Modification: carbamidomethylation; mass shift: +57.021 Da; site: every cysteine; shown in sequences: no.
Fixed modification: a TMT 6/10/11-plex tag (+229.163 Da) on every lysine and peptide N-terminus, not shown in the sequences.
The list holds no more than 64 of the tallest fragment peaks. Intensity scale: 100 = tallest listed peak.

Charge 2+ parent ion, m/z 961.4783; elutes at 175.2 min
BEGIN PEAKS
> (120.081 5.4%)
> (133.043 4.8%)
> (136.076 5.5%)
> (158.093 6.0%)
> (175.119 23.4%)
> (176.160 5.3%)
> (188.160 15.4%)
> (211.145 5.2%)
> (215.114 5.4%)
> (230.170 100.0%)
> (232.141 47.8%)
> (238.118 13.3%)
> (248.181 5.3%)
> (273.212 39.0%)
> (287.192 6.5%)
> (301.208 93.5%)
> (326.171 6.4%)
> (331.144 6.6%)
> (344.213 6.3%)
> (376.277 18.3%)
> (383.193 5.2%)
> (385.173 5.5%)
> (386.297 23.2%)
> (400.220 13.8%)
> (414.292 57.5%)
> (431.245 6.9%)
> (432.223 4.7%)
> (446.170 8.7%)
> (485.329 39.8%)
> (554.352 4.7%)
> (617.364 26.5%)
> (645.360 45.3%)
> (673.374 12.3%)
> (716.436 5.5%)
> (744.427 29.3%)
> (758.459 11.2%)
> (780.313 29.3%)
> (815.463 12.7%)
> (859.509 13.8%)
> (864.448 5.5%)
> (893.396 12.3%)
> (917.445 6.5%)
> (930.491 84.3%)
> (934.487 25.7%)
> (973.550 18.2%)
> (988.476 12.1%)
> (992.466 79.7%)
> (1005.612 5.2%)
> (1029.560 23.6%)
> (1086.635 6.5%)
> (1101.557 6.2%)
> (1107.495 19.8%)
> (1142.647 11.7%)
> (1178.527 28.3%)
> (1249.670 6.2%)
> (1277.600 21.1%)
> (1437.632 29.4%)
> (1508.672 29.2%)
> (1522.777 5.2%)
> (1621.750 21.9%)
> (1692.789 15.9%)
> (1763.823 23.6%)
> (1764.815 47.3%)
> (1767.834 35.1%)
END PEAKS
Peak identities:
133.043,immonium C(cam)
158.093,y1-NH3
175.119,y1
215.114,y2-NH3
230.170,cleaved tag
232.141,y2
273.212,a1
301.208,b1
331.144,int(ACV)
386.297,a2
414.292,b2
432.223,y4
446.170,int(CVAD)
485.329,b3
617.364,a4
645.360,b4
716.436,a5
744.427,b5
780.313,y7
815.463,b6
893.396,y8
930.491,b7
992.466,y9
1029.560,b8
1107.495,y10
1142.647,b9
1178.527,y11
1277.600,y12
1437.632,y13
1508.672,y14
1621.750,y15
Candidate: ALACVADVLGCMAEGR, 0.99
Formula: C76[13C]4H137N22[15N]O25S3
Calculated monoisotopic mass: 1920.9423 Da
Mass error: -0.1 ppm
Matched intensity: 72%
Cleavages seen: 12 of 15
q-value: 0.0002
From protein: L-fucose kinase (FCSK, Q8N0W3)
Location: 606-621
Protein's organism: Homo sapiens
Observed mass: 1920.942 Da
Residues whose order the peaks leave open: G10-M12, A13-E14

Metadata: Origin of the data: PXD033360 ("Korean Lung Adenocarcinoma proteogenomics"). Sample from Homo sapiens. The sample: material: lung tissue; clinical group: never-smoker lung adenocarcinoma without EGFR or ALK alteration; extract: tryptic peptides, high-pH reversed-phase fraction, global proteome; fraction: 16. The proteins were cleaved with trypsin. Data were collected with HCD fragmentation on Q Exactive.